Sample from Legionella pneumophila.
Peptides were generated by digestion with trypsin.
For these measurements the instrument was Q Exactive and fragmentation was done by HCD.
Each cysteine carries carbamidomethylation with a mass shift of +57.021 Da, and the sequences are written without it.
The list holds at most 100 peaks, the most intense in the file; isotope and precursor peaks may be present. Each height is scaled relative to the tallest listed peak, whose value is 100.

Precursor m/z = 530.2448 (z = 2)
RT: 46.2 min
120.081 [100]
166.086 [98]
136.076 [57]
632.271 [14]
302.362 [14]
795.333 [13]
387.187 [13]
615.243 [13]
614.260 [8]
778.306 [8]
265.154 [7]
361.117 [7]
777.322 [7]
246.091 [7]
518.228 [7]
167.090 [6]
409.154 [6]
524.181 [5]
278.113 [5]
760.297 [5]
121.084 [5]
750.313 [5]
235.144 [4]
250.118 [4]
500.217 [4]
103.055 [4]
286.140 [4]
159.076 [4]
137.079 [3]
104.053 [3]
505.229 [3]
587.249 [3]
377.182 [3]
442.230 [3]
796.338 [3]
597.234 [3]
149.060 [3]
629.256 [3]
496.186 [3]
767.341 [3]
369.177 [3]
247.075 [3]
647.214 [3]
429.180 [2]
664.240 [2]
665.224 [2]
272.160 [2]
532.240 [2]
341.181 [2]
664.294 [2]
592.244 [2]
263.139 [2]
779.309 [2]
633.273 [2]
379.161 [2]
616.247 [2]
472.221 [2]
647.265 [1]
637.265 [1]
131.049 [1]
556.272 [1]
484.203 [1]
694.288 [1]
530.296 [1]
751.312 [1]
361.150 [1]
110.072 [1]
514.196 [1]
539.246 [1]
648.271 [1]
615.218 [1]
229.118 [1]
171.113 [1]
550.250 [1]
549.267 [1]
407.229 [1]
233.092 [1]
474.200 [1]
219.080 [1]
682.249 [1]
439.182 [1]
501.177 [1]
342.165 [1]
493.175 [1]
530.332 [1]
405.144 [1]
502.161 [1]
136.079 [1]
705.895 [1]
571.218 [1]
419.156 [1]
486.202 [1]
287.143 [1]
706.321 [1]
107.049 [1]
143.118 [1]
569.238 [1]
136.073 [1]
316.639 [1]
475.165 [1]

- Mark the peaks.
  166.086 is y1; 265.154 is y2; 159.076 is b2; 272.160 is b3; 387.187 is b4; 518.228 is b5; 632.271 is b6; 795.333 is b7; 369.177 is b4-H2O; 500.217 is b5-H2O; 614.260 is b6-H2O; 615.243 is b6-NH3; 777.322 is b7-H2O; 778.306 is b7-NH3; 767.341 is a7; 143.118 is internal-GL-CO; 171.113 is internal-GL; 219.080 is internal-DM-CO; 229.118 is internal-LD; 235.144 is internal-YV-CO; 246.091 is internal-MN; 247.075 is internal-DM; 250.118 is internal-NY-CO; 263.139 is internal-YV; 278.113 is internal-NY; 286.140 is internal-GLD; 361.117 is internal-DMN; 377.182 is internal-NYV; 409.154 is internal-MNY; 474.200 is internal-LDMN; 524.181 is internal-DMNY; 104.053 is Imm-M; 120.081 is Imm-F; 136.076 is Imm-Y; 121.084 is Imm-F+i; 137.079 is Imm-Y+i; 167.090 is y1+i; 287.143 is internal-GLD+i; 616.247 is b6-NH3+i; 633.273 is b6+i; 779.309 is b7-NH3+i; 796.338 is b7+i

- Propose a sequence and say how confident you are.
  TGLDMNYVF (0.99)

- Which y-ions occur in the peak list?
  y1 and y2.